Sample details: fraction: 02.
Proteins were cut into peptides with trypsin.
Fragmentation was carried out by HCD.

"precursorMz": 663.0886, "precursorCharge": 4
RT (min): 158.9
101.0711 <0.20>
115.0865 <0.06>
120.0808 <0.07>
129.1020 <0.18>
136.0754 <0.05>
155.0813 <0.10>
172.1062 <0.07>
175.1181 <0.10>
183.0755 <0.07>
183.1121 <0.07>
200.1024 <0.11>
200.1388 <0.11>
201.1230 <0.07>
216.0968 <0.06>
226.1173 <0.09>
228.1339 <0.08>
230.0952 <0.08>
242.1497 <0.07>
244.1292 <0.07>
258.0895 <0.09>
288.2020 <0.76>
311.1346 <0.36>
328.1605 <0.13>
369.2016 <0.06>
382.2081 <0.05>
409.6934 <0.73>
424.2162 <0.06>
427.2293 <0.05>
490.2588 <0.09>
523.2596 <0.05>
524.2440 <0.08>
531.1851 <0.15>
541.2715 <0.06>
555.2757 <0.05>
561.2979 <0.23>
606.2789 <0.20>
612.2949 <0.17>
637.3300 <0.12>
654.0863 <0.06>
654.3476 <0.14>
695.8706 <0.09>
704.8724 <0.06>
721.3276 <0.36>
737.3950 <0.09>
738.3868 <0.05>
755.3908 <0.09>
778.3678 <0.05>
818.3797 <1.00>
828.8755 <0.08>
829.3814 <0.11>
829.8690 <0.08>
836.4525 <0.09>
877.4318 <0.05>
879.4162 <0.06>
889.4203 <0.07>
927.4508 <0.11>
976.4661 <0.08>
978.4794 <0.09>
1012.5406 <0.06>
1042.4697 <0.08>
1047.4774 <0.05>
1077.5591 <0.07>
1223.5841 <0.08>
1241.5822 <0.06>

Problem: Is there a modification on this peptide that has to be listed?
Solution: Yes, the peptide is modified: carbamidomethylation on C20.

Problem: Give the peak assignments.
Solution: a1 (101.0711); a2 (172.1062); y1 (175.1181); b2-NH3 (183.0755); int TV-H2O (183.1121); b2 (200.1024); int QV-CO (200.1388); int TV (201.1230); int PAG (226.1173); int QV (228.1339); int PC[Carbamidomethyl]-CO (230.0952); int DK (244.1292); int PC[Carbamidomethyl] (258.0895); y2 (288.2020); b3-NH3 (311.1346); b3 (328.1605); y7++ (409.6934); int PPAGT (424.2162); b4 (427.2293); y4 (490.2588); b5-H2O (523.2596); y10++ (524.2440); int PC[Carbamidomethyl]ASD (531.1851); b5 (541.2715); y5 (561.2979); y12-H2O++ (612.2949); b6-NH3 (637.3300); b13-H2O++ (695.8706); b13++ (704.8724); y6 (721.3276); b7-H2O (737.3950); y7 (818.3797); b8-H2O (836.4525); y17-H2O++ (889.4203); y10 (1047.4774); y12-H2O (1223.5841); y12 (1241.5822)

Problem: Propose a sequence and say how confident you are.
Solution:
1) QAQVNLTVVDKPDPPAGTPC[Carbamidomethyl]ASDIR, probability 0.99

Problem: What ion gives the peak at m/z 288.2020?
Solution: At m/z 288.2020: y2, corresponding to the last 2 residues (IR), charge 1+.